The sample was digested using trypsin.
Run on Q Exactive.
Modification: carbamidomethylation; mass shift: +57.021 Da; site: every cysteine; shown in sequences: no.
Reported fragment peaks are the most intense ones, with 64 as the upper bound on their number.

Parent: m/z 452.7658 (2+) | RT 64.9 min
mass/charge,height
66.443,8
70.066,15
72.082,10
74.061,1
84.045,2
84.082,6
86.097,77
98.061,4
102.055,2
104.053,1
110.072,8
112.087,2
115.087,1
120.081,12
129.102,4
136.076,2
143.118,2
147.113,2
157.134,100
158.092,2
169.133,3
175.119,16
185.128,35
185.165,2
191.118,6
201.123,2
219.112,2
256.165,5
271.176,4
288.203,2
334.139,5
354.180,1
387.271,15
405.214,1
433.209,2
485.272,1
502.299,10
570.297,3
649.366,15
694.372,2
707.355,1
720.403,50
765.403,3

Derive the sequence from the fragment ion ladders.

Precursor record: m/z 452.7658 | charge 2+ | neutral mass 903.517 Da.

y series | from C-terminus | start H2O + H+ (19.018):
y1 175.119: +156.101 = R
y2 288.203: +113.084 = L/I
y3 387.271: +99.068 = V
y4 502.299: +115.028 = D
y5 649.366: +147.067 = F
y6 720.403: +71.037 = A
Last y ion to whole peptide (MH+): 184.12 = a gap consistent with A + L/I

b series | from N-terminus | start H+ (1.007):
b2 185.128: +184.121 = a gap consistent with A + L/I
b3 256.165: +71.037 = A

Together the steps give [184.121 Da]AFDVLR, with each open stretch written as its mass. Leu and Ile weigh the same, so both are written L.

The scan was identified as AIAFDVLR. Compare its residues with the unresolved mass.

AI accounts for the 184.121 gap (calc. 184.121).
Its calculated mass is 903.518 Da, and the precursor gives 903.517.

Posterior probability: 0.99
Assignments:
- Imm-V, 72.082
- Imm-L/I, 86.097
- Imm-R-NH3, 112.087
- Imm-F, 120.081
- a2, 157.134
- y1-NH3, 158.092
- y1, 175.119
- b2, 185.128
- int. AF-CO, 191.118
- int. AF, 219.112
- b3, 256.165
- y2-NH3, 271.176
- y2, 288.203
- int. AFD, 334.139
- y3, 387.271
- int. AFDV, 433.209
- y4-NH3, 485.272
- y4, 502.299
- y5, 649.366
- y6, 720.403